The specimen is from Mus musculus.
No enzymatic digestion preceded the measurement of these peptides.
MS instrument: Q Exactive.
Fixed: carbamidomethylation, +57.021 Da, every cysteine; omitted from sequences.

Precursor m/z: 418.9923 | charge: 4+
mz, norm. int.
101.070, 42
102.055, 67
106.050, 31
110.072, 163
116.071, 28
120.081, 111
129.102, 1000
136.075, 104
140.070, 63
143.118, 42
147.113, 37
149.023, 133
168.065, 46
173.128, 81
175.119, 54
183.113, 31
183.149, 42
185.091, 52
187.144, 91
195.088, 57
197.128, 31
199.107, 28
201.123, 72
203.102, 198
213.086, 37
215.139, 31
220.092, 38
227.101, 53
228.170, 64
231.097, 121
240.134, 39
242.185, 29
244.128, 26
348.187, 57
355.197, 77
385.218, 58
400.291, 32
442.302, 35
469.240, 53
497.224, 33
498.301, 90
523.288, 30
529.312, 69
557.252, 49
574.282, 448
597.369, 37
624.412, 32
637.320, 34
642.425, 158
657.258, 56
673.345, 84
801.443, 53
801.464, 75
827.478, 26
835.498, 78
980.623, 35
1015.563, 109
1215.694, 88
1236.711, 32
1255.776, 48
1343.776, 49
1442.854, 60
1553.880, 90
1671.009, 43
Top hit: TEVKTVTIKVPEKNS (very high, 99%)
Calculated monoisotopic mass: 1671.9407 Da
Matched intensity: 33%
Backbone bonds with an ion: 10 of 14
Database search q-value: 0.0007
Taxon: Mus musculus
Matched peaks: 106.050 [y1] | 220.092 [y2] | 348.187 [y3] | 574.282 [y5] | 673.345 [y6] | 801.443 [y7] | 1015.563 [y9] | 1215.694 [y11] | 1343.776 [y12] | 1442.854 [y13] | 231.097 [b2] | 557.252 [y5-NH3] | 1553.880 [y14-H2O] | 213.086 [b2-H2O] | 203.102 [a2] | 355.197 [internal PEK] | 442.302 [internal VTIK] | 469.240 [internal PEKN] | 102.055 [immonium E]